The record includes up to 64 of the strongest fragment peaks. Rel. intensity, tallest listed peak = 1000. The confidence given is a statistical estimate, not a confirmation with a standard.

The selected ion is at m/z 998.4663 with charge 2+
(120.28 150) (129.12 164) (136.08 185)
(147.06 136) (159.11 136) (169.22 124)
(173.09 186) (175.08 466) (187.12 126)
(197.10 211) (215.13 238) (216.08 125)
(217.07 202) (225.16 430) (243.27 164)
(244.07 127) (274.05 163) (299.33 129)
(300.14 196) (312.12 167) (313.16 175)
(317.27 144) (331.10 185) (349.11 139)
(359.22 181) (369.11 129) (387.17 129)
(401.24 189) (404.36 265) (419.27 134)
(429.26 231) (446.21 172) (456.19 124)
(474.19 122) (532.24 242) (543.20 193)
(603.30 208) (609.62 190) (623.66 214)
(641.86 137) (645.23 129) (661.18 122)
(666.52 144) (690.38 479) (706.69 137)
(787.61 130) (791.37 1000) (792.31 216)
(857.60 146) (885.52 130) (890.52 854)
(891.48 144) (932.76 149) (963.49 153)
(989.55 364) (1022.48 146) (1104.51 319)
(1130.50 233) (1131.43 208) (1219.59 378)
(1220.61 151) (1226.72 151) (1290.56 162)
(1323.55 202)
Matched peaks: y1 (175.08), y3 (317.27), y5 (532.24), y6 (603.30), y7 (690.38), y8 (791.37), y9 (890.52), y11 (1104.51), y12 (1219.59), y13 (1290.56), b3 (300.14), y4-NH3 (387.17), b2-H2O (225.16), b4-H2O (429.26), a2 (215.13), a4 (419.27), y8 M+1 (792.31), y9 M+1 (891.48), y12 M+1 (1220.61)
Candidate peptides:
- ELGFSGDADDVVTSAQSAAR [0.99]
Mods: none
Error: -0.0 ppm
Bonds covered: 11 of 19
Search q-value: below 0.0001
Source protein: HAD-superfamily hydrolase, subfamily IIA (MSMEI_3664, I7GAE4)
Species: Mycolicibacterium smegmatis
Neutral mass: 1994.918 Da
Stretches of unproven order: E1-G3, F4-D7, D10-V11, Q16-S17

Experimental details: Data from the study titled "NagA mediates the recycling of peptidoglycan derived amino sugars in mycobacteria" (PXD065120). The sample comes from Mycolicibacterium smegmatis. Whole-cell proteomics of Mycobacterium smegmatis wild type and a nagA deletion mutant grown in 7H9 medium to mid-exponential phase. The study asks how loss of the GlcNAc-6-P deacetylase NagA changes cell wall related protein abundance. Recorded for this sample: material: whole cells; medium: Middlebrook 7H9; time: mid-exponential phase (OD600 0.8); genotype: nagA deletion mutant. Enzyme: trypsin. The peptides were measured on Orbitrap Fusion. Low-resolution MS/MS; allow 0.5 m/z on fragment masses.